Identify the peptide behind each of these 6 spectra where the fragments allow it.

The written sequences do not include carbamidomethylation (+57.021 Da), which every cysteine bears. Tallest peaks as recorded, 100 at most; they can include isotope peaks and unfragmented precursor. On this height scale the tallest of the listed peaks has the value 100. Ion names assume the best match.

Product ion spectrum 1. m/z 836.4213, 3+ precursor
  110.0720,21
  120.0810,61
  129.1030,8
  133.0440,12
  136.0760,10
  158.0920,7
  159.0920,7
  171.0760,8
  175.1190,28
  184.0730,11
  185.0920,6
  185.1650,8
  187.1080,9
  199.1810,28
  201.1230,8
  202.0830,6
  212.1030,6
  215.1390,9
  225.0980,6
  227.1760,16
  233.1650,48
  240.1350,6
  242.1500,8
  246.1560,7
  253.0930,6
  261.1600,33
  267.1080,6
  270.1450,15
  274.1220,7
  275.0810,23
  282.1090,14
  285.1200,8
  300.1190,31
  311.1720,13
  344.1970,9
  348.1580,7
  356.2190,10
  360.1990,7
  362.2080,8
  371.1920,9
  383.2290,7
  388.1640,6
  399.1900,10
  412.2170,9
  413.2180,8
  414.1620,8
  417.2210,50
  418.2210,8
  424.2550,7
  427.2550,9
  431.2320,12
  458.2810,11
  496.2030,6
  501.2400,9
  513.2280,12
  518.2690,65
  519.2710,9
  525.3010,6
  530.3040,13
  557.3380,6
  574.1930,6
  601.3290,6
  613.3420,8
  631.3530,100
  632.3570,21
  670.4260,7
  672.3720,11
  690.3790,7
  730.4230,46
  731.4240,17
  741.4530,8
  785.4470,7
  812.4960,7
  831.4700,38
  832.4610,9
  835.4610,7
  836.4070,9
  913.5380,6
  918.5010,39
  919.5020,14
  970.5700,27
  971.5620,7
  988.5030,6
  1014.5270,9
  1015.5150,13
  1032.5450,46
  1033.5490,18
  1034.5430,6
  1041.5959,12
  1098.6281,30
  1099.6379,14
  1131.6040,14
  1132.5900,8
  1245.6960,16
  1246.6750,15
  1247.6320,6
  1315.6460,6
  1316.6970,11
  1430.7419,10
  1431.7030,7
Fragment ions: 175.1190 = y1+ +R; 246.1560 = y2+ +A; 360.1990 = y3+ +N; 417.2210 = y4+ +G; 518.2690 = y5+ +T; 631.3530 = y6+ +L; 730.4230 = y7+ +V; 831.4700 = y8+ +T; 918.5010 = y9+ +S; 1032.5450 = y10+ +N; 1131.6040 = y11+ +V; 261.1600 = b2+ +FL; 362.2080 = b3+ +T; 690.3790 = b7+; 158.0920 = y1-NH3+; 501.2400 = y5-NH3+; 613.3420 = y6-H2O+; 1014.5270 = y10-H2O+; 1015.5150 = y10-NH3+; 344.1970 = b3-H2O+; 431.2320 = b4-H2O+; 601.3290 = b6-H2O+; 672.3720 = b7-H2O+; 233.1650 = a2+; 184.0730 = int. NS-H2O; 185.0920 = int. PS; 187.1080 = int. SV; 201.1230 = int. TV; 202.0830 = int. NS; 212.1030 = int. NP; 215.1390 = int. LT; 242.1500 = int. VAA; 274.1220 = int. LC; 275.0810 = int. CN; 282.1090 = int. PSD-H2O; 300.1190 = int. PSD; 388.1640 = int. LCN; 399.1900 = int. PSDV; 414.1620 = int. NPSD; 513.2280 = int. PSDVN; 120.0810 = imm. F; 133.0440 = imm. C(cam); 418.2210 = y4+ isotope; 519.2710 = y5+ isotope; 632.3570 = y6+ isotope; 731.4240 = y7+ isotope; 919.5020 = y9+ isotope; 1033.5490 = y10+ isotope
Potential peptides: {"FLTSVAALCNPSDVNSTVLTGNAR": "secure"}
Bond coverage: 14 of 23
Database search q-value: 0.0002

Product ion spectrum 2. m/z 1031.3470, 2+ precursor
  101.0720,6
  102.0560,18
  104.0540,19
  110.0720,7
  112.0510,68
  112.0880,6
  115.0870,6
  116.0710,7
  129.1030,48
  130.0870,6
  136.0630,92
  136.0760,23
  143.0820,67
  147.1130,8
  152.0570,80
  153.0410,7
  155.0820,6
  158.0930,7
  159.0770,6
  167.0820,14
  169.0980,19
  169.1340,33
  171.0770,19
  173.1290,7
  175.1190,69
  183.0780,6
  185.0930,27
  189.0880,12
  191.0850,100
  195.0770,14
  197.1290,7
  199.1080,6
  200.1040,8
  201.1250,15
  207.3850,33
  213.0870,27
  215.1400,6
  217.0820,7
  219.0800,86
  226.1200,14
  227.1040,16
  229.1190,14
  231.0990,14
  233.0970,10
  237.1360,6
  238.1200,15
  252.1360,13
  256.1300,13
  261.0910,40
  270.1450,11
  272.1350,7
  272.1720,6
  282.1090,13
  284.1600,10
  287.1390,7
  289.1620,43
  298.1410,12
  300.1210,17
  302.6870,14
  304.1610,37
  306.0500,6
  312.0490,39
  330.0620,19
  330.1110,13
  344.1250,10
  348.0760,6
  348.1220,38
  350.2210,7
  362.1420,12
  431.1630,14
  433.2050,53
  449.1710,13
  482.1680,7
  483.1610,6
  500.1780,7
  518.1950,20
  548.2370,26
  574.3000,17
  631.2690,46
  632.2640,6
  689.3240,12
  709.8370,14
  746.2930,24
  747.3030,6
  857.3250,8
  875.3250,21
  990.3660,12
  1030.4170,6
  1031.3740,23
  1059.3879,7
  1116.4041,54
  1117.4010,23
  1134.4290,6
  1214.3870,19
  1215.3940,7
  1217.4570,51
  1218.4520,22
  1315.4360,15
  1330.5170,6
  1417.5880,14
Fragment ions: 175.1190 = y1+ +R; 304.1610 = y2+ +E; 433.2050 = y3+ +E; 548.2370 = y4+ +D; 219.0800 = b2+ +SM; 348.1220 = b3+ +E; 449.1710 = b4+ +T; 158.0930 = y1-NH3+; 287.1390 = y2-NH3+; 746.2930 = y6-H3PO4+; 990.3660 = y8-H3PO4+; 1134.4290 = y10-H3PO4+; 1214.3870 = y10-H2O+; 330.1110 = b3-H2O+; 431.1630 = b4-H2O+; 518.1950 = b5-H2O+; 1315.4360 = b12-H2O+; 191.0850 = a2+; 102.0560 = imm. E; 104.0540 = imm. M; 112.0880 = imm. R-NH3; 747.3030 = y6-H3PO4+ isotope; 1215.3940 = y10-H2O+ isotope
Potential peptides: {"SMETSLT[Phospho]GSDEDT[Phospho]DEER": "uncertain", "SMETSLTGS[Phospho]DEDT[Phospho]DEER": "uncertain"}

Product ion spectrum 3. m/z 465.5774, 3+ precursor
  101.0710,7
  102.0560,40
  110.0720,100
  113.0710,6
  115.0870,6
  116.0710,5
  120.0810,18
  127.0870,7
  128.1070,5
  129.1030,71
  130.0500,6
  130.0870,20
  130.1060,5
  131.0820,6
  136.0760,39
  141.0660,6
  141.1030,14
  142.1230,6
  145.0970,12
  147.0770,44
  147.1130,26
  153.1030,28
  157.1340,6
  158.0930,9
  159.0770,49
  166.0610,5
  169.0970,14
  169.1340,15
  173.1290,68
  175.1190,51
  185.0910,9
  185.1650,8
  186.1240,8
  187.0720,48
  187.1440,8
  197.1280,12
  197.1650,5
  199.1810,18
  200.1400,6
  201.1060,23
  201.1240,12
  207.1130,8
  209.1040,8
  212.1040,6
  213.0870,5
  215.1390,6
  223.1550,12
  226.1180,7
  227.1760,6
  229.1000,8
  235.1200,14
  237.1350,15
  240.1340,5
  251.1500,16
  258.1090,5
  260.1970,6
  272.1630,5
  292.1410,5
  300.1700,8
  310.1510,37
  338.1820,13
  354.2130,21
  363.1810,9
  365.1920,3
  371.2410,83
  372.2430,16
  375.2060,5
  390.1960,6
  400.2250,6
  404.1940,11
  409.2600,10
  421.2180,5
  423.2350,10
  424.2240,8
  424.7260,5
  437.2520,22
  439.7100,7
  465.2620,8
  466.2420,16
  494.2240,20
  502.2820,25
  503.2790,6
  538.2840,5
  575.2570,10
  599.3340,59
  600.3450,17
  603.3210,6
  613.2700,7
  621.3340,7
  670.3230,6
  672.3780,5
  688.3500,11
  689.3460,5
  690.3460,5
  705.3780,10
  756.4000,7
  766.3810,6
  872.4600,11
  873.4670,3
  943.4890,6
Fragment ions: 175.1190 = y1+ +R; 371.2410 = y3+ +PV; 186.1240 = y3++; 502.2820 = y4+ +M; 599.3340 = y5+ +P; 300.1700 = y5++; 310.1510 = b3+ +TAH; 423.2350 = b4+ +I; 158.0930 = y1-NH3+; 354.2130 = y3-NH3+; 421.2180 = y8-NH3++; 292.1410 = b3-H2O+; 145.0970 = a2+; 365.1920 = int. HIN; 466.2420 = int. HINT; 110.0720 = imm. H; 372.2430 = y3+ isotope
Potential peptides: {"TAHINTGTPMPVR": "secure"}
Bond coverage: 6 of 12
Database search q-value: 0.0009

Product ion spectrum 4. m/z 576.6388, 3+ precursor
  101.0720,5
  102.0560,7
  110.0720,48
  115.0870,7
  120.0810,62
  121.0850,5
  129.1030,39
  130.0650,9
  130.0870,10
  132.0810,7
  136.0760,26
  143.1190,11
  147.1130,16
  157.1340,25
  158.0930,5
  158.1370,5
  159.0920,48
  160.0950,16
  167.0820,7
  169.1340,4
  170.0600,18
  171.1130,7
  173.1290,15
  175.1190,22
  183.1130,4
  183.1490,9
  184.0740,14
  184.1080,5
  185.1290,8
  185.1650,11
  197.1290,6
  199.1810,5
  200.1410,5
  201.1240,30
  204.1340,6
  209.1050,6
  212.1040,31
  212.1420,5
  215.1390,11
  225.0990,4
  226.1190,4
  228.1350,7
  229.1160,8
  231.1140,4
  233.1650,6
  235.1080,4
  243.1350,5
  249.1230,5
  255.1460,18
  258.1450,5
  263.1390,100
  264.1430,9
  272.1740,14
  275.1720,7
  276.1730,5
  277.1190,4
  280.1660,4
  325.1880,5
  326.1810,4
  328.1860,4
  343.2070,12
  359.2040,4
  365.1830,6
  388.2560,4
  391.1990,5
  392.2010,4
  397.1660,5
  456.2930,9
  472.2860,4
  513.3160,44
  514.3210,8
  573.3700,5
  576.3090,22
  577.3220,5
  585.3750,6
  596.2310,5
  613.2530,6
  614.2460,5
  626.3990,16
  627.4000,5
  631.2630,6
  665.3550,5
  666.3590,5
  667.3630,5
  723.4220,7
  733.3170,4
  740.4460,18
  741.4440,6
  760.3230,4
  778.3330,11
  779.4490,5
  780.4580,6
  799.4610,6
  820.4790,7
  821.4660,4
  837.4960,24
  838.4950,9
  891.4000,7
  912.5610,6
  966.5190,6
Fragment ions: 175.1190 = y1+ +R; 272.1740 = y2+ +P; 343.2070 = y3+ +A; 456.2930 = y4+ +L; 513.3160 = y5+ +G; 626.3990 = y6+ +L; 740.4460 = y7+ +N; 837.4960 = y8+ +P; 397.1660 = b3+ +QMH; 631.2630 = b5+ +SF; 778.3330 = b6+ +F; 158.0930 = y1-NH3+; 255.1460 = y2-NH3+; 326.1810 = y3-NH3+; 723.4220 = y7-NH3+; 820.4790 = y8-NH3+; 613.2530 = b5-H2O+; 614.2460 = b5-NH3+; 760.3230 = b6-H2O+; 101.0720 = a1+; 325.1880 = int. IPN; 110.0720 = imm. H; 120.0810 = imm. F; 121.0850 = imm. F isotope; 514.3210 = y5+ isotope; 627.4000 = y6+ isotope; 741.4440 = y7+ isotope; 838.4950 = y8+ isotope
Potential peptides: {"QMHSFFIPNLGLAPR": "secure"}
Bond coverage: 11 of 14
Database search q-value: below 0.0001

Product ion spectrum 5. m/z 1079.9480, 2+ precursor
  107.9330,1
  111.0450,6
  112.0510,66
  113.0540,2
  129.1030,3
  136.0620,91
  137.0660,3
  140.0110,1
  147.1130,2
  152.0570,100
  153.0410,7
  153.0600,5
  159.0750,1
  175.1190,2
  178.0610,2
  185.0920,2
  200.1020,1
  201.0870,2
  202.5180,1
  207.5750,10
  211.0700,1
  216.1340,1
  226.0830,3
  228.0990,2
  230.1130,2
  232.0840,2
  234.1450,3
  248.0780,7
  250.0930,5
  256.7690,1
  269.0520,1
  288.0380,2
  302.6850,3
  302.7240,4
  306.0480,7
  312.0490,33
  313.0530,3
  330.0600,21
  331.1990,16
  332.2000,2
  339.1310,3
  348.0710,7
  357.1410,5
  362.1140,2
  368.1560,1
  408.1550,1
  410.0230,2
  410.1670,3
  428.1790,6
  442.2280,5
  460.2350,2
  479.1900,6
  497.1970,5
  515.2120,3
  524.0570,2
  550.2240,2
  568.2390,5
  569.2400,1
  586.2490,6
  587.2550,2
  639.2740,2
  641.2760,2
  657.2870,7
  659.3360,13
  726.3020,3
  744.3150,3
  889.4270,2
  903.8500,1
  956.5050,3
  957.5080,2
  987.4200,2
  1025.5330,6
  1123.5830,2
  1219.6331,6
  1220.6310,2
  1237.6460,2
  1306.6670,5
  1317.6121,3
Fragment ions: 147.1130 = y1+ +K; 234.1450 = y2+ +S; 331.1990 = y3+ +P; 659.3360 = y6+ +AQE; 956.5050 = y9+ +PTV; 1317.6121 = y12+ +PPS[Phospho]; 201.0870 = b2+ +AE; 129.1030 = y1-H2O+; 216.1340 = y2-H2O+; 442.2280 = y4-H2O+; 1025.5330 = y10-H3PO4+; 1219.6331 = y12-H3PO4+; 1306.6670 = y13-H3PO4+; 357.1410 = b4-H3PO4+; 428.1790 = b5-H3PO4+; 515.2120 = b6-H3PO4+; 586.2490 = b7-H3PO4+; 657.2870 = b8-H3PO4+; 744.3150 = b9-H3PO4+; 332.2000 = y3+ isotope; 587.2550 = b7-H3PO4+ isotope; 957.5080 = y9+ isotope; 1220.6310 = y12-H3PO4+ isotope
Potential peptides: {"AESS[Phospho]ASAASPPS[Phospho]PTVAQEPSK": "uncertain", "AES[Phospho]SASAASPPS[Phospho]PTVAQEPSK": "outside chance", "AESSAS[Phospho]AASPPS[Phospho]PTVAQEPSK": "outside chance"}

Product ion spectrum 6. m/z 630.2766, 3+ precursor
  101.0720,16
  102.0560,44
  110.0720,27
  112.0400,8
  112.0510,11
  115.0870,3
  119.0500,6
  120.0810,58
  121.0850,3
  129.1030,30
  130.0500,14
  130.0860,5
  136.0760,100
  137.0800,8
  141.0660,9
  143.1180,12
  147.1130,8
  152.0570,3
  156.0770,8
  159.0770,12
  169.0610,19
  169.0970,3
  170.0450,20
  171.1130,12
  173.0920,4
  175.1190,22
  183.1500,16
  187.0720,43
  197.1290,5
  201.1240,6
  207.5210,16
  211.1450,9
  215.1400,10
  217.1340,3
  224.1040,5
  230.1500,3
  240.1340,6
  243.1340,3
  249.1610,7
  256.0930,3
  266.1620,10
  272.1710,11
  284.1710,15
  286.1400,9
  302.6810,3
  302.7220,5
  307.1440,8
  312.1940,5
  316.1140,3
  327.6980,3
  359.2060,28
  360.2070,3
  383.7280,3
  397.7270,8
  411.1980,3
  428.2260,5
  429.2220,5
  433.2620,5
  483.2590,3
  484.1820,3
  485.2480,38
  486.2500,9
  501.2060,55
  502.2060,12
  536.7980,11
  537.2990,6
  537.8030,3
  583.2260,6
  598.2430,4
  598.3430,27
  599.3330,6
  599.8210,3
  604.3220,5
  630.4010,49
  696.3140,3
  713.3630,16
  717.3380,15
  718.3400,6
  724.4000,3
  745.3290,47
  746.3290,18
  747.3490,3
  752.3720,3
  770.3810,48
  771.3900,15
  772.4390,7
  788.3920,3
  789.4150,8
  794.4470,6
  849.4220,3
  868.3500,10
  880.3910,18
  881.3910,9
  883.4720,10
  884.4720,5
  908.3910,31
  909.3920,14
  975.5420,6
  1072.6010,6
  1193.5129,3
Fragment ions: 175.1190 = y1+ +R; 359.2060 = y3+ +PS; 583.2260 = y5+ +GS[Phospho]; 696.3140 = y6+ +L; 868.3500 = y8+ +GD; 501.2060 = b4+; 745.3290 = b6+ +PF; 908.3910 = b7+ +Y; 1193.5129 = b10+ +IGD; 428.2260 = y4-H3PO4+; 485.2480 = y5-H3PO4+; 713.3630 = y7-H3PO4+; 770.3810 = y8-H3PO4+; 883.4720 = y9-H3PO4+; 484.1820 = b4-NH3+; 880.3910 = a7+; 143.1180 = int. IG-CO; 171.1130 = int. IG; 286.1400 = int. IGD; 120.0810 = imm. F; 136.0760 = imm. Y; 121.0850 = imm. F isotope; 137.0800 = imm. Y isotope; 360.2070 = y3+ isotope; 486.2500 = y5-H3PO4+ isotope; 502.2060 = b4+ isotope; 746.3290 = b6+ isotope; 771.3900 = y8-H3PO4+ isotope; 881.3910 = a7+ isotope; 884.4720 = y9-H3PO4+ isotope; 909.3920 = b7+ isotope
Potential peptides: {"NRDDPFYIGDLGS[Phospho]PSR": "secure"}
Bond coverage: 8 of 15
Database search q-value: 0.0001

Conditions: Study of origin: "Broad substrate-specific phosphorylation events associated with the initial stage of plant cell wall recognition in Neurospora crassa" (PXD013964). The biological material was derived from Neurospora crassa. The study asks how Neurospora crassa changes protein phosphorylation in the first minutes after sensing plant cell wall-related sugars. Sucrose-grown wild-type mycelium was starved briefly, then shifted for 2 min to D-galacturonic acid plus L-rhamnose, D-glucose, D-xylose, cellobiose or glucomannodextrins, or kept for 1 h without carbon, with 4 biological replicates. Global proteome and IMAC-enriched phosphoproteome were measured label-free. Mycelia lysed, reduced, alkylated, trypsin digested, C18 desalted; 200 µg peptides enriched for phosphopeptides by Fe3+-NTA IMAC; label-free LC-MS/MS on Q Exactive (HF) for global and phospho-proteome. The peptides come from proteins digested with trypsin.